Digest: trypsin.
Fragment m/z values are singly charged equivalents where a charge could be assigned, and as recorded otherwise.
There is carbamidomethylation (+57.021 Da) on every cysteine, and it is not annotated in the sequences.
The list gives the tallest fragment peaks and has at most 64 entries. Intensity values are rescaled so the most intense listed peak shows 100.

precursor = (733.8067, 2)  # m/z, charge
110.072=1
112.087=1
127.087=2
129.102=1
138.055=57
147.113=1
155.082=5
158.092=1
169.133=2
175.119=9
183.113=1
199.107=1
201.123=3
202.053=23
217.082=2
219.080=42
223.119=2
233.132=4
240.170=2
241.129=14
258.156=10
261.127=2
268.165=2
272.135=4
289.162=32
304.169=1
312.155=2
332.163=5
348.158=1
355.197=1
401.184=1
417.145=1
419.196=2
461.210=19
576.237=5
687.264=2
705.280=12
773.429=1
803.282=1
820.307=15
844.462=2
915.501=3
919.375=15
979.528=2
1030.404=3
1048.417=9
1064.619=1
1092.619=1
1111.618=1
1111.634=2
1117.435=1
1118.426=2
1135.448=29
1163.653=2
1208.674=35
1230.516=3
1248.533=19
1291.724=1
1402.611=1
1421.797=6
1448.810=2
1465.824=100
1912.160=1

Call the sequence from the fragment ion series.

The neutral mass of the precursor (m/z 733.8067, 2+) is 1465.599 Da.

y-ion series, C-terminus onward, starting at 19.018 (water plus a proton):
y1 175.119: +156.101 = R
y2 289.162: +114.043 = N
y4 461.210: +172.048 = possibly D + G
y5 576.237: +115.027 = D
y6 705.280: +129.043 = E
y7 820.307: +115.027 = D
y8 919.375: +99.068 = V
y9 1048.417: +129.042 = E
y10 1135.448: +87.031 = S
y11 1248.533: +113.085 = L/I
Mass difference, last y ion to MH+: 218.07 = possibly A + M(+15.99), or M + S

For the b series, read from the N-terminus and start from a proton (1.007):
b2 219.080: +218.073 = possibly A + M(+15.99), or M + S
b3 332.163: +113.083 = L/I
b4 419.196: +87.033 = S

Combined: [218.073 Da]LSEVDED[172.048 Da]NR. These steps give only the mass of each gap. Any L could be I.

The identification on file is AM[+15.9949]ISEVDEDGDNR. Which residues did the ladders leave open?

Gap 218.073 -> AM[+15.9949] (218.073)
Gap 172.048 -> GD (172.048)
The whole peptide comes to 1465.599 Da, against 1465.599 measured.

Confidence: almost certain, 99%
Ions assigned: 175.119 = y1 | 289.162 = y2 | 461.210 = y4 | 576.237 = y5 | 705.280 = y6 | 820.307 = y7 | 919.375 = y8 | 1048.417 = y9 | 1135.448 = y10 | 1248.533 = y11 | 219.080 = b2 | 332.163 = b3 | 419.196 = b4 | 158.092 = y1-17 | 272.135 = y2-17 | 687.264 = y6-18 | 803.282 = y7-17 | 1030.404 = y9-18 | 1117.435 = y10-18 | 1118.426 = y10-17 | 1230.516 = y11-18 | 155.082 = b2-64 | 268.165 = b3-64 | 355.197 = b4-64 | 401.184 = b4-18 | 304.169 = a3 | 183.113 = internal IS-18 | 201.123 = internal IS | 217.082 = internal SE | 233.132 = internal M[+15.9949]I-28 | 261.127 = internal M[+15.9949]I | 348.158 = internal M[+15.9949]IS | 112.087 = imm(R-17)